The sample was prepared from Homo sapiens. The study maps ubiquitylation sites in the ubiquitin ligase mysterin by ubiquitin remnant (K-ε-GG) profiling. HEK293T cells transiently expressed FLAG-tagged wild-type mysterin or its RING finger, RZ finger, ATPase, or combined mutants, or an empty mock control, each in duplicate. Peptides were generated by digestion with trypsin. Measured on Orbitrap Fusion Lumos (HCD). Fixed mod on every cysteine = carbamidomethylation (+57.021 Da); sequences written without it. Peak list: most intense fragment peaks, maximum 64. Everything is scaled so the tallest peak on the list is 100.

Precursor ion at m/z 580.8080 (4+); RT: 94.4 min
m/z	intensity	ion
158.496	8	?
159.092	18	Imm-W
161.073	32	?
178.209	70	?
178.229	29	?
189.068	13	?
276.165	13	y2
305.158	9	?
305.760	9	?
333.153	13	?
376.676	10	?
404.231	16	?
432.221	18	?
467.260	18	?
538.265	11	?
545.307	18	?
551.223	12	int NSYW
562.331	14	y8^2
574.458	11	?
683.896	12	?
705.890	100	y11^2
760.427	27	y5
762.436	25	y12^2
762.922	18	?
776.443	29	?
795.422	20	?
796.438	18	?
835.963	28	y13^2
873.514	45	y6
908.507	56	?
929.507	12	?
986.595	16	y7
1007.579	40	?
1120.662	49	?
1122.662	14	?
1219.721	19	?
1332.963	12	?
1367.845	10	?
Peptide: VNSYWFITADHLIEK[GG]LRT
Match confidence: 90%
Mods: a diglycine remnant of ubiquitin on K15 | Elemental formula: C107H162N28O30 | Theoretical neutral mass: 2319.2012 Da
Looks chimeric with: GMGGAFVLVLYDEIKK/3 at m/z 580.65, with b2 189.07, y6 795.42, y7 908.51, y8 1007.58, y9 1120.66, y10 1219.72